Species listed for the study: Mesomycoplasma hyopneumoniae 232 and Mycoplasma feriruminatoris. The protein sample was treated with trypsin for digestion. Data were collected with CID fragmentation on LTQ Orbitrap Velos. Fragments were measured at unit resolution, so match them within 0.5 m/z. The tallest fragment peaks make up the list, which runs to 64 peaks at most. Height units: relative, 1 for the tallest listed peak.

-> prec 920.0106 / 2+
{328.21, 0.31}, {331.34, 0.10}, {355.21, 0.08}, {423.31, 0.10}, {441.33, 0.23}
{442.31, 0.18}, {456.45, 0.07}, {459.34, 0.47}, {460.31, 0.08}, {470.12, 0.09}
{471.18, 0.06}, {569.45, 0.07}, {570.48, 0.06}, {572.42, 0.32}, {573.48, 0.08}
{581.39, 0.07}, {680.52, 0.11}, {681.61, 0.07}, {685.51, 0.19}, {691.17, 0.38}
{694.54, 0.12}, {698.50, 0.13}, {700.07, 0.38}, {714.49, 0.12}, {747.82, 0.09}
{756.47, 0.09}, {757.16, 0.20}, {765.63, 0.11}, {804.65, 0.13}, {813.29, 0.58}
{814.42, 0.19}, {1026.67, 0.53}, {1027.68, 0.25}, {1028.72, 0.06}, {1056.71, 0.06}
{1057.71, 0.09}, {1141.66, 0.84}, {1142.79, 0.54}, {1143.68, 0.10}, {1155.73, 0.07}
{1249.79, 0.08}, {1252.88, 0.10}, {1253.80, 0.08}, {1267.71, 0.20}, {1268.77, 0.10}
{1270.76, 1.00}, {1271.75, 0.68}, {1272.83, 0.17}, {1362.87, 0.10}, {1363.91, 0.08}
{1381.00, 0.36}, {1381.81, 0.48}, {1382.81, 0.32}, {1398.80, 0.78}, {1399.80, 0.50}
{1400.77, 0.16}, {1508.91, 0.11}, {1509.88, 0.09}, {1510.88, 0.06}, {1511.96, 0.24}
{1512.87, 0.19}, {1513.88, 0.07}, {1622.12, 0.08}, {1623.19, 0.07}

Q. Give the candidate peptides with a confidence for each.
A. TILIQEDDPELIQLAK
Conf.: confident, 98%
Other contenders: nothing close

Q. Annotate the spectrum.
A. 328.21 is b3, 331.34 is y3, 423.31 is b4-H2O, 441.33 is b4, 456.45 is y8^2+, 459.34 is y4, 460.31 is y4 iso1, 569.45 is b5, 572.42 is y5, 573.48 is y5 iso1, 680.52 is b6-H2O, 685.51 is y6, 698.50 is b6, 700.07 is y12^2+, 756.47 is y13^2+, 813.29 is y14^2+ or b7, 1026.67 is y9, 1027.68 is y9 iso1, 1141.66 is y10, 1142.79 is y10 iso1, 1267.71 is b11, 1268.77 is b11 iso1, 1270.76 is y11, 1271.75 is y11 iso1, 1398.80 is y12, 1399.80 is y12 iso1, 1508.91 is b13, 1509.88 is b13 iso1, 1511.96 is y13, 1512.87 is y13 iso1

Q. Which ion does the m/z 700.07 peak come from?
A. m/z 700.07: y12^2+, the last 12 residues (QEDDPELIQLAK), charge 2+.